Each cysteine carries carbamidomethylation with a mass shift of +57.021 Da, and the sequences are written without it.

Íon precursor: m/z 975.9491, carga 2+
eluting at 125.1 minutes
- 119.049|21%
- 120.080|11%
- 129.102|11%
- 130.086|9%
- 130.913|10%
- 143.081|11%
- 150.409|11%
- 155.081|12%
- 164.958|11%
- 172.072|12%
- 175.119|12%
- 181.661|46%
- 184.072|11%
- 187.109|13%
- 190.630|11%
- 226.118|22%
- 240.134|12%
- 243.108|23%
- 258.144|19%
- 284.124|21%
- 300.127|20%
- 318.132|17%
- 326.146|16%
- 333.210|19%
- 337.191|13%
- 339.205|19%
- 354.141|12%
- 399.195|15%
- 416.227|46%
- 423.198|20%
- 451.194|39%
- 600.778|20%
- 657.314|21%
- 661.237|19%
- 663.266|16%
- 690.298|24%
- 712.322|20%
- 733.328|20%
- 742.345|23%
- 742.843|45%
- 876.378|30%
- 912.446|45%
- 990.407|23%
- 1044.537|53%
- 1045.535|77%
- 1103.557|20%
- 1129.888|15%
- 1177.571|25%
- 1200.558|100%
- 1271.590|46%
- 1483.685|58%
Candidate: NGAGPAPDAPLNWCNPSGR
P(correct): 99%
Competing matches: -
Chemical formula: C82H123N27O27S
Monoisotopic mass: 1949.8802 Da
Backbone bonds with an ion: 11 of 18
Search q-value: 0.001
From protein: Glucanase (celA1, Q79G13)
Residues: 307-325
Protein's organism: Mycobacterium tuberculosis
Measured neutral mass: 1949.884 Da
Assigned peaks: int(GP) at 155.081; b2 at 172.072; y1 at 175.119; int(AGP) at 226.118; b3 at 243.108; int(APD) at 284.124; b4 at 300.127; y4-NH3 at 399.195; y4 at 416.227; b6-NH3 at 451.194; y10++ at 600.778; b8-NH3 at 663.266; y6 at 690.298; b9-H2O at 733.328; y13++ at 742.345; y7 at 876.378; y8 at 990.407; y10 at 1200.558; y11 at 1271.590; y13 at 1483.685

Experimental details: The sample was sourced from Mycobacterium tuberculosis H37Rv. Digestion enzyme: trypsin. The spectra were recorded on Orbitrap Eclipse.